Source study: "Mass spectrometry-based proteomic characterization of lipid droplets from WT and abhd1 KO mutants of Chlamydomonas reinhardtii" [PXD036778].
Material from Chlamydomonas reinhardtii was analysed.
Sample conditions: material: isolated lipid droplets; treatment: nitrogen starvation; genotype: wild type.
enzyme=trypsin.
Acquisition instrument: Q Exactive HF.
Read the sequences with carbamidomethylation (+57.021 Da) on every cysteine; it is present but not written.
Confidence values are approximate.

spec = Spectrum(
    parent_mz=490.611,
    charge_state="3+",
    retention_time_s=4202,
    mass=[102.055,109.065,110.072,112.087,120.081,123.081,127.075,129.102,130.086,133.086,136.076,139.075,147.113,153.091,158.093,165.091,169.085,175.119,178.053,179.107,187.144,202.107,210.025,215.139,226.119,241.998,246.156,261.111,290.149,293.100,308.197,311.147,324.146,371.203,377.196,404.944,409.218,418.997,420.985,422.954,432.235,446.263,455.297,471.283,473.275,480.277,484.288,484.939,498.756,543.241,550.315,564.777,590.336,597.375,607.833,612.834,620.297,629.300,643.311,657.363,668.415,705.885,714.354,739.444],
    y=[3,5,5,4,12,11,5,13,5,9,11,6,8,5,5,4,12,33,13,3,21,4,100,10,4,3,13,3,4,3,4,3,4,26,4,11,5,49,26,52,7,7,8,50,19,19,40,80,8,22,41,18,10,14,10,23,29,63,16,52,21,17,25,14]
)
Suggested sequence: RVDLLAAAEREAR
Reliability: 0.99
PTMs: none
Chemical formula: C61H108N22O20
Monoisotopic mass: 1468.8110 Da
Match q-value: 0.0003
Source protein: AIG1-type G domain-containing protein (CHLRE_17g734300v5, A0A2K3CR90)
Organism: Chlamydomonas reinhardtii
Precursor neutral mass: 1468.811 Da
Peaks accounted for: {"484.939": "precursor-NH3+++", "657.363": "y12++", "550.315": "y10++", "484.288": "b4", "175.119": "y1", "371.203": "b3", "714.354": "y6-NH3", "612.834": "b11++", "668.415": "b6", "643.311": "y5-NH3", "739.444": "b7", "597.375": "b5", "246.156": "y2", "120.081": "b2-NH3++", "607.833": "y11++", "158.093": "y1-NH3", "112.087": "Imm-R-NH3", "102.055": "Imm-E"}